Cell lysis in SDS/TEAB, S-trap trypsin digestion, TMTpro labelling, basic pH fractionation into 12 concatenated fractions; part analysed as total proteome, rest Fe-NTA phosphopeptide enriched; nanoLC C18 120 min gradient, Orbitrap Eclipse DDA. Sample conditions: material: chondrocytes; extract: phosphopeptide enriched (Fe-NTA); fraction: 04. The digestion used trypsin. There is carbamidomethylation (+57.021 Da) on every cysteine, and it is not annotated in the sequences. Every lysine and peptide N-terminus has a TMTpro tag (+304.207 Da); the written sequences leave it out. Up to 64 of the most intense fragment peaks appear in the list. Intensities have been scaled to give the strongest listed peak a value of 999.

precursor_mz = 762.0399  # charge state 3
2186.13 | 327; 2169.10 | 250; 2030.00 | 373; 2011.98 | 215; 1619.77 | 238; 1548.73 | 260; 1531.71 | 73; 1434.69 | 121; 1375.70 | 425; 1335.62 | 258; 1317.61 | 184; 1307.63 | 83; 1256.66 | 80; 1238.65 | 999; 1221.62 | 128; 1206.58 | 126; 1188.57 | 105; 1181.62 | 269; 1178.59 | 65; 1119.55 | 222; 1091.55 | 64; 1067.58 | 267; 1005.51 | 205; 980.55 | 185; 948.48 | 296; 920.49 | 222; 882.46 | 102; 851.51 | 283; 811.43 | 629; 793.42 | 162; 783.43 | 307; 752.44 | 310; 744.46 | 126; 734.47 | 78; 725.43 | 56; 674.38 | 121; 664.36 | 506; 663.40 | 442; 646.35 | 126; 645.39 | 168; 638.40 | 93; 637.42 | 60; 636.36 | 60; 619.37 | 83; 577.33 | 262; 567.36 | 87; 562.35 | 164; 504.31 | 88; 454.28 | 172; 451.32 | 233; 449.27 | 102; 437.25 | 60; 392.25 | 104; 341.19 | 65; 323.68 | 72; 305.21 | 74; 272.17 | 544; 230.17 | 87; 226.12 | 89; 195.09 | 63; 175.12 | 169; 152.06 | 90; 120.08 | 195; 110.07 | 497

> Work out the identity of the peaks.
y1 +R at 175.12, y2 +P at 272.17, b1 +S at 392.25, b2 +G at 449.27, b3 +Q at 577.33, b4 +S at 664.36, b5 +F at 811.43, b6 +H at 948.48, b7 +G at 1005.51, b8 +N at 1119.55, b9 +S at 1206.58, b10 +E at 1335.62, b11 +V at 1434.69, b12 +N at 1548.73, b13 +A at 1619.77, y3-H3PO4 at 341.19, y4-H3PO4 at 454.28, y5-H3PO4 at 567.36, y6-H3PO4 at 638.40, y7-H3PO4 at 752.44, y8-H3PO4 at 851.51, y9-H3PO4 at 980.55, y10-H3PO4 at 1067.58, y11-H3PO4 at 1181.62, y12-H3PO4 at 1238.65, y13-H3PO4 at 1375.70, b4-H2O at 646.35, b5-H2O at 793.42, b9-H2O at 1188.57, b10-H2O at 1317.61, b12-NH3 at 1531.71, a4 at 636.36, a5 at 783.43, a6 at 920.49, a8 at 1091.55, a9 at 1178.59, a10 at 1307.63, int. HG at 195.09, immonium H at 110.07, immonium F at 120.08, intact tag at 305.21

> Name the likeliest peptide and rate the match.
SGQSFHGNSEVNAILS[+79.9663]PR - near certain, 99%

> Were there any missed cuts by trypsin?
Missed cleavages: none.

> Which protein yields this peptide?
Pumilio homolog 2 (Pum2, Q80U58), residues 67 to 84.

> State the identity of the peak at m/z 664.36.
It is b4 at m/z 664.36: the first 4 residues (SGQS), charge 1+.